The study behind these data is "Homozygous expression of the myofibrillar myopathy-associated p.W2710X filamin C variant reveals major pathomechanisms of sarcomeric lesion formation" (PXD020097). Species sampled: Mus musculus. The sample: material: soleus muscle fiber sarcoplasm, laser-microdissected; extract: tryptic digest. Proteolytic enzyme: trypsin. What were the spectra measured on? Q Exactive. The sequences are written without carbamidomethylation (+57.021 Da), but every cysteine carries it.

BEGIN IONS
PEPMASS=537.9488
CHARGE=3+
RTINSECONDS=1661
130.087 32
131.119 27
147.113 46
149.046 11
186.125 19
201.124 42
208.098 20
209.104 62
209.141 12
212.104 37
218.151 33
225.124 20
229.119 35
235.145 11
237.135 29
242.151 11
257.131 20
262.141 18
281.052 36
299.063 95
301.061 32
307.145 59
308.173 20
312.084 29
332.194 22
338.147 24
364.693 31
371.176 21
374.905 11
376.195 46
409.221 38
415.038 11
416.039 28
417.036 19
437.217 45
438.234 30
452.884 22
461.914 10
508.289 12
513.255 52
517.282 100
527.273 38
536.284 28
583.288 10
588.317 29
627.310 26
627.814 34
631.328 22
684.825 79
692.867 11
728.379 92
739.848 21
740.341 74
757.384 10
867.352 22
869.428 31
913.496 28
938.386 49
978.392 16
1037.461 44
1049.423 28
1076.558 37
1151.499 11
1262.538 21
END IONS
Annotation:
- y1 +K, 147.113
- y2 +C, 307.145
- y4 +PI, 517.282
- y5 +N, 631.328
- y6 +P, 728.379
- y6++, 364.693
- y8 +GK, 913.496
- y9 +Y, 1076.558
- y10++ +V, 588.317
- y11+++ +H, 438.234
- y12+++ +A, 461.914
- b2 +VE, 229.119
- b4 +AH, 437.217
- b5 +V, 536.284
- y1-NH3, 130.087
- a2, 201.124
- a4, 409.221
- a5, 508.289
- AHV internal, 308.173
- EAH internal, 338.147
- PIC internal, 371.176
Possible sequences:
  VEAHVYGKPNPICK (0.99)
Formula: C72H114N20O20S
Theoretical neutral mass: 1610.8239 Da
Mass error: +0.4 ppm
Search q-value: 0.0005
From protein: Titin (Ttn, A2ASS6)
Protein positions: 20707-20720
Taxon: Mus musculus
Neutral mass: 1610.825 Da
Order not shown by the fragments: V1-E2, G7-K8, P11-I12